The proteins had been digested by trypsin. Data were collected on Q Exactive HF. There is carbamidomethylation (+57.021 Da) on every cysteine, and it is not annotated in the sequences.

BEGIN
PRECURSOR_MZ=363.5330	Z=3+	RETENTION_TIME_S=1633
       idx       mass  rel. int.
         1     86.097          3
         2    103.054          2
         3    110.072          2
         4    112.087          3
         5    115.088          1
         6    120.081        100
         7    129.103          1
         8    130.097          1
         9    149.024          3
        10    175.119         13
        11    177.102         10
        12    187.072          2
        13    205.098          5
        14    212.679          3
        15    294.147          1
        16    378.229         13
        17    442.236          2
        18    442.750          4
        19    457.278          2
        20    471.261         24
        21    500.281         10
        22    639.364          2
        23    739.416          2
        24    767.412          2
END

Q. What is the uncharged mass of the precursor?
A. Neutral mass: 1087.577 Da; formula: (m/z − 1.00728) × 3.

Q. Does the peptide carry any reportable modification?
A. None.

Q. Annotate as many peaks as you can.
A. immonium R-NH3 112.087, immonium F 120.081, y(1) 175.119, a(2) 177.102, internal GE 187.072, b(2) 205.098, y(6)^2+ 378.229, y(7)^2+ 442.750, y(8)^2+ 471.261, y(4) 500.281, b(7)-H2O 767.412

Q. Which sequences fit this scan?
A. FGEVRPVER - very high, 99%

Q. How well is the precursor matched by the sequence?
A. By calculation the m/z is 363.5331, which means an error of -0.2 ppm.

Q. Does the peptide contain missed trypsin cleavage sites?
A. No.

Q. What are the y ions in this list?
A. y1, y4, y6, y7 and y8.

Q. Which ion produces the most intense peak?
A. The peak at m/z 120.081 belongs to immonium F, i.e. the immonium ion of phenylalanine.